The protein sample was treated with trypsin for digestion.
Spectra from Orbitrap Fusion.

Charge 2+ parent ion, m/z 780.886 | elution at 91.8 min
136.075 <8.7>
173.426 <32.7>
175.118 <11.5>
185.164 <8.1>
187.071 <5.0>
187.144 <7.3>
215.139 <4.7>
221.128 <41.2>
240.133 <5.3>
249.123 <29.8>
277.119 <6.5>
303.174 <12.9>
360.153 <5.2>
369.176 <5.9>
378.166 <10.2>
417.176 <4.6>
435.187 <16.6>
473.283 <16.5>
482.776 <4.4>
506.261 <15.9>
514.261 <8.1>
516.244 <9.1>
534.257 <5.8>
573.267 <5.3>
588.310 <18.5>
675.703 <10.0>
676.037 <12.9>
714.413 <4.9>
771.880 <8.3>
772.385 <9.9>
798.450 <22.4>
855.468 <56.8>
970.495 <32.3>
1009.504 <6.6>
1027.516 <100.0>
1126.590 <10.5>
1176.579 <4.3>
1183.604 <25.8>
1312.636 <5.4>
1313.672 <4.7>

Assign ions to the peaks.
y1 = 175.12; y2 = 303.17; y4 = 473.28; y5 = 588.31; y7 = 798.45; y8 = 855.47; y9 = 970.50; y10 = 1027.52; y10^2+ = 514.26; y11 = 1126.59; y12 = 1183.60; y13 = 1312.64; b2 = 249.12; b3 = 378.17; b4 = 435.19; b5 = 534.26; y10-H2O = 1009.50; b3-H2O = 360.15; b4-H2O = 417.18; b5-H2O = 516.24; b6-H2O = 573.27; a2 = 221.13; a5 = 506.26; parent-H2O^2+ = 771.88; internal EG = 187.07; internal FE = 277.12; parent-H2O^2+ 13C = 772.39

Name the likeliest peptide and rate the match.
TFEGVGN(deam)GPIDAVQR
Certainty: confident, 99%

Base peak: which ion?
m/z: 1027.516 | Ion: y10 | Description: the last 10 residues (GNGPIDAVQR), charge 1+

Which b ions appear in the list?
b2, b3, b4 and b5.